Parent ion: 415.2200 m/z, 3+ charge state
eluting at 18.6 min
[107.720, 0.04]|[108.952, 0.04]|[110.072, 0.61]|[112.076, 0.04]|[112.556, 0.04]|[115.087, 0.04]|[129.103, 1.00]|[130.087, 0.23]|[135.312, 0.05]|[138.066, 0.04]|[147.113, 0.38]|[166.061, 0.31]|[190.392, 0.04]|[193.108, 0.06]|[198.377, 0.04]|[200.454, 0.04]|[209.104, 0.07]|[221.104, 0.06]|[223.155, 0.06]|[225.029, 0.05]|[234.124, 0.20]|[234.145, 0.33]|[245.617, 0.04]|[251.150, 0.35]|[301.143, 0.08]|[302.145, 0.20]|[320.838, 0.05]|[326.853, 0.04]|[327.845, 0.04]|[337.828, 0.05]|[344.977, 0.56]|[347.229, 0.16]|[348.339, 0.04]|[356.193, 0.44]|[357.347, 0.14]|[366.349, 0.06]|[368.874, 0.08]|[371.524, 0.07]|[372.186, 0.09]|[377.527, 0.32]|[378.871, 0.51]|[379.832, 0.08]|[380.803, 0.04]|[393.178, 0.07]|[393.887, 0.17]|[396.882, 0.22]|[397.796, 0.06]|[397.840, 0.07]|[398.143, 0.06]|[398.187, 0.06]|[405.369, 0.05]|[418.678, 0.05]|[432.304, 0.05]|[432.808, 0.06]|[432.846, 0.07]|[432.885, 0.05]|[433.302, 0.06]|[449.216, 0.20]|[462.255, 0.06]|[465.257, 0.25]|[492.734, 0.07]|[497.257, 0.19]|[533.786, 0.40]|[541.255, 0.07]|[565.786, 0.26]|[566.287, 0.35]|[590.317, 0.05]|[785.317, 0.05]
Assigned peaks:
110.072 immonium H
129.103 y1-H2O
130.087 y1-NH3
147.113 y1
223.155 a2
234.145 y2
251.150 b2
347.229 y3
372.186 internal-KQD
377.527 y9³⁺
393.887 prec-CH4SO³⁺
398.187 b3
449.216 b7²⁺
462.255 y4
465.257 y8-CH4SO²⁺
497.257 y8²⁺
533.786 y9-CH4SO²⁺
541.255 internal-HM[Oxidation]QK
565.786 y9²⁺
566.287 y9²⁺ M+1
590.317 y5
Ranking:
* IHM[Oxidation]QKQDLSK | 99%
Calculated mass: 1242.6391 Da; Cleavages seen: 8 of 9; Source protein: Ribosome production factor 2 homolog (RPF2, Q9H7B2); Residues: 266-275; Protein's organism: Homo sapiens; Measured neutral mass: 1242.638 Da; Stretches of unproven order: Q4-K5

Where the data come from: The sample was prepared from Homo sapiens. Conditions of this sample: strain: K562; material: nuclear fraction; extract: total protein; method: nanoLC-MS/MS Q Exactive Plus, data-dependent. The digest was prepared with trypsin. Precursor fragmentation: HCD.